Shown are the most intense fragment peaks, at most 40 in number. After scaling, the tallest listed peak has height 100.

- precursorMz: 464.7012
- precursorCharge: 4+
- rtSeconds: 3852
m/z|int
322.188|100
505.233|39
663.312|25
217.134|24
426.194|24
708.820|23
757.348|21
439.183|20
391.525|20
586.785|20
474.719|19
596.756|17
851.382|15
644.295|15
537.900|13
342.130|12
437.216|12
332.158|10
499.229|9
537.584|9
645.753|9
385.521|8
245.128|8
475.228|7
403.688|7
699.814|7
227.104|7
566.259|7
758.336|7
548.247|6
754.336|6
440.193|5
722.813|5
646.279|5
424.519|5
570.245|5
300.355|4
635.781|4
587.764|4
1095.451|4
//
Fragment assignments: 322.188 [y2]; 437.216 [y3]; 566.259 [y4]; 663.312 [y5]; 332.158 [y5^2+]; 635.781 [y9^2+]; 537.900 [y12^3+]; 570.245 [y13^3+]; 245.128 [b2]; 548.247 [y4-H2O]; 646.279 [y5-NH3]; 586.785 [y9-H3PO4^2+]; 644.295 [y10-H3PO4^2+]; 708.820 [y11-H3PO4^2+]; 757.348 [y12-H3PO4^2+]; 505.233 [b8-NH3^2+]; 217.134 [a2]; 227.104 [internal PE]; 342.130 [internal PED]; 439.183 [internal PPED]
First choice: FPPEDFRHS(ph)PEDFR
Match confidence: secure
PTMs: phosphorylation on S9
Molecular formula: C81H111N22O27P
Intensity explained: 66%
Bonds covered: 7 of 13
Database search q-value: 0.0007
Protein: RNA-binding protein 12B (RBM12B, Q8IXT5)
Protein positions: 567-580
Taxon: Homo sapiens

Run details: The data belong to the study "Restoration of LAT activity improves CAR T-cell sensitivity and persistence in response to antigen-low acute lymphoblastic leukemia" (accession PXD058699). Biological source: Homo sapiens. The sample: strain: Jurkat (CD22BBz CAR clone) co-incubated with NALM6; material: cells; time: 15 min co-incubation; extract: phosphopeptides (TiO2 and Fe-NTA enrichment); fraction: high pH fraction 6. Peptides were produced with trypsin as the protease. Acquired on Q Exactive HF-X with HCD.